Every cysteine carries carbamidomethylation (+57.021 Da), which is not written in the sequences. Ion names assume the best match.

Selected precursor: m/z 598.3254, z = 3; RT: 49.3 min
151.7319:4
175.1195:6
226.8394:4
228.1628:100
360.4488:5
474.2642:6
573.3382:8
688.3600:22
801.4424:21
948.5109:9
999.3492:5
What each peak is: 175.1195 is y1 | 474.2642 is y4 | 573.3382 is y5 | 688.3600 is y6 | 801.4424 is y7 | 948.5109 is y8
Top candidate: QVVAGLNYFLDVEIGR
Probability correct: 0.90
Formula: C82H129N21O24 | Error: +1.4 ppm | Bond coverage: 6 of 15 | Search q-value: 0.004 | Protein: Cystatin C (CST3, A0A3Q2I5T2) | Precursor neutral mass: 1791.954 Da | Order not fixed by the main ion series: Q1-Y8, E13-G15

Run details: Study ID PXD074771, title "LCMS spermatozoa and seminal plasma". The sample material stems from Equus caballus. Sample details: material: seminal plasma. Proteolysis: trypsin. Mass spectrometer: Q Exactive HF. Fragmentation method: HCD.